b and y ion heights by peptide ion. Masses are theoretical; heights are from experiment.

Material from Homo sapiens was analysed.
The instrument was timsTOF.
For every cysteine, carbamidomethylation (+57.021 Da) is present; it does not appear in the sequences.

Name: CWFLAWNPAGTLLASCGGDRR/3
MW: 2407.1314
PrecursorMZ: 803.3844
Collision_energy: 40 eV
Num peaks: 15
175.119 98 y1
331.220 46 y2
347.117 58 b2
494.186 31 b3
496.241 26 y9²⁺
607.270 44 b4
631.817 49 y12²⁺
678.307 38 b5
715.862 50 y14²⁺
772.884 38 y15²⁺
865.923 53 y16²⁺
901.442 100 y17²⁺
957.984 64 y18²⁺
1031.518 60 y19²⁺
1262.627 32 y12

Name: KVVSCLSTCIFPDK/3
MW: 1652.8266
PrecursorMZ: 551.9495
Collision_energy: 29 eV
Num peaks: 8
327.239 100 b3
359.193 53 y3
506.261 55 y4
619.345 31 y5
687.386 36 b6
774.418 56 b7
779.376 75 y6
880.423 74 y7

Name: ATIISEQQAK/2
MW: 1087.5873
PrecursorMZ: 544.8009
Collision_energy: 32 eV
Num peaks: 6
218.150 100 y2
474.267 46 y4
603.310 50 y5
690.342 78 y6
803.426 64 y7
916.510 51 y8

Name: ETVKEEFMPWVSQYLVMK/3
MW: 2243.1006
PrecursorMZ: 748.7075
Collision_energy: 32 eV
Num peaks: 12
458.261 57 b4
546.258 39 b9²⁺
625.834 100 y10²⁺
653.369 23 y5
688.831 36 b11²⁺
691.354 38 y11²⁺
716.346 49 b6
863.415 79 b7
868.460 91 y7
967.528 34 y8
994.455 5 b8
1250.660 25 y10

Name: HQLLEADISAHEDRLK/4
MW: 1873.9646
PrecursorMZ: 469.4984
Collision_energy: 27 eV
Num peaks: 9
379.209 14 b3
478.251 18 y8²⁺
492.293 30 b4
534.793 55 y9²⁺
592.307 76 y10²⁺
627.826 100 y11²⁺
692.373 16 b6
797.426 7 y6
955.496 65 y8

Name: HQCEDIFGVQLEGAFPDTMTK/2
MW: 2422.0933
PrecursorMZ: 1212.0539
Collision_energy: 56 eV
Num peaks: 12
379.201 86 y3
480.249 64 y4
670.225 66 b5
692.328 67 y6
783.309 26 b6
839.397 62 y7
930.377 52 b7
967.455 100 y9
1086.467 34 b9
1096.498 74 y10
1209.582 11 y11
1337.641 79 y12

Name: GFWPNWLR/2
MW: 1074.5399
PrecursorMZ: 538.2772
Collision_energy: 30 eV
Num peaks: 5
474.282 67 y3
588.325 25 y4
602.272 65 b5
685.378 100 y5
871.457 45 y6

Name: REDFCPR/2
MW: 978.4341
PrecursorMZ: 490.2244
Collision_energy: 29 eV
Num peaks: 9
272.172 14 y2
401.178 60 b3
432.202 9 y3
548.246 38 b4
579.271 100 y4
694.298 79 y5
708.277 50 b5
805.330 23 b6
823.340 44 y6

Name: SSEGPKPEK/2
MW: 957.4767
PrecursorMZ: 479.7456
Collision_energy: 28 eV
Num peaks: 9
361.135 83 b4
373.208 85 y3
501.303 58 y4
586.283 51 b6
598.356 100 y5
655.377 90 y6
784.420 61 y7
812.378 55 b8
871.452 55 y8